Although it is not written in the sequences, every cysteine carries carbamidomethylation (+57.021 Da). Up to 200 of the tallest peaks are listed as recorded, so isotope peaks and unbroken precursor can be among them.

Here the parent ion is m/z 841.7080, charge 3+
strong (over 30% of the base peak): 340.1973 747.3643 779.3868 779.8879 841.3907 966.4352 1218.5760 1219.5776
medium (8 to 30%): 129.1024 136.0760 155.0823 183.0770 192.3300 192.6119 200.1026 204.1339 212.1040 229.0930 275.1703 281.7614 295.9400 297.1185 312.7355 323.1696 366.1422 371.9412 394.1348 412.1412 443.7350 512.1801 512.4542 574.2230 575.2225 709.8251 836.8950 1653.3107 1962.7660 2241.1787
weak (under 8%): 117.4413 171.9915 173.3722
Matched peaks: {"129.1024": "y1-H2O", "136.0760": "imm(Y)", "183.0770": "b2-H2O", "200.1026": "int QA", "204.1339": "y2", "212.1040": "int PN", "229.0930": "int NN", "275.1703": "y3", "297.1185": "b3-H2O", "340.1973": "int PNK", "412.1412": "b4-NH3", "574.2230": "b5-H2O", "575.2225": "b5-H2O M+1", "747.3643": "y7", "779.3868": "y14++", "779.8879": "y14++ M+1", "836.8950": "y15++", "1218.5760": "y11", "1219.5776": "y11 M+1"}
Peptide call: EANNYEEDPNKPTSWTENQAGK via the M+1 peak (probable)
Molecular formula: C106H156N30O42
Calculated mass: 2521.0993 Da
Matched intensity: 65%
Backbone bonds with an ion: 6 of 21
From protein: Secretogranin-3 (SCG3, Q8WXD2)
Residues: 204-225
Organism: Homo sapiens
Stretches of unproven order: E1-E7, P9-K11, P12-W15, T16-Q19, G21-K22

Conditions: Species: Homo sapiens. Proteins were subjected to digestion with trypsin. Fragmentation: HCD.